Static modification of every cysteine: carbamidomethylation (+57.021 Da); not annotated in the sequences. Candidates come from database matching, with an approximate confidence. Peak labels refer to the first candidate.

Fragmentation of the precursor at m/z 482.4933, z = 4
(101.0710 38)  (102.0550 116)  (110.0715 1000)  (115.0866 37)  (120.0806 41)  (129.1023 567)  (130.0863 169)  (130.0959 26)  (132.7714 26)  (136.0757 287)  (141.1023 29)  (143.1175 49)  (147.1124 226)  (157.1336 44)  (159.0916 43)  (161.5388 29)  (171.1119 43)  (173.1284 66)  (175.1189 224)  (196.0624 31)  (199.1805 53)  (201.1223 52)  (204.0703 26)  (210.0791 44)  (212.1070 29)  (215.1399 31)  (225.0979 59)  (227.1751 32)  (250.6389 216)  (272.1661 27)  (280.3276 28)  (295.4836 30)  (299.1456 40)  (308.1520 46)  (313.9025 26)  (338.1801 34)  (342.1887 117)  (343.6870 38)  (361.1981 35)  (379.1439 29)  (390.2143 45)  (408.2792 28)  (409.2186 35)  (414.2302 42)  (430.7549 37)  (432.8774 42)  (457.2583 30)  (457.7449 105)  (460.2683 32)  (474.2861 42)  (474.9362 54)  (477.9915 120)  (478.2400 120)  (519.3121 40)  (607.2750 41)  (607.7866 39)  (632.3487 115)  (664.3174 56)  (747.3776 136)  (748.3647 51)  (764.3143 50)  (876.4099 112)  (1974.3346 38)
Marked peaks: 175.1189 [y1], 361.1981 [y2], 474.2861 [y3], 632.3487 [y5], 747.3776 [y6], 876.4099 [y7], 250.6389 [b4^2], 308.1520 [b5^2], 414.2302 [b7^2], 457.7449 [b8^2], 457.2583 [y3-NH3], 299.1456 [b5-H2O^2], 477.9915 [parent-H2O^4], 478.2400 [parent-NH3^4], 173.1284 [internal LS-CO], 201.1223 [internal LS], 215.1399 [internal TL], 225.0979 [internal SH], 338.1801 [internal LSH], 102.0550 [imm. E], 110.0715 [imm. H], 159.0916 [imm. W]
First choice: HKPHDVLSHEDGTLWR
Estimated confidence: 99%
Theoretical neutral mass: 1925.9496 Da
Cleavages seen: 10 of 15
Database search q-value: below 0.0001
From protein: Nucleoporin NUP188 (Nup188, Q6ZQH8)
Species: Mus musculus
Neutral mass: 1925.944 Da
Residues the ladder does not order: H1-H4, V6-L7, G12-T13

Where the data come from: Organism(s): Mus musculus. Recorded for this sample: strain: E14 embryonic stem cells; material: nuclear extract; genotype: endogenous N-terminal FLAG-HA-tagged Kat6b; treatment: FLAG affinity purification, bait KAT6B; extract: anti-FLAG pull-down eluate, in-gel trypsin digest. The proteins were cleaved with trypsin. Recorded with HCD fragmentation (instrument: Orbitrap Fusion Lumos).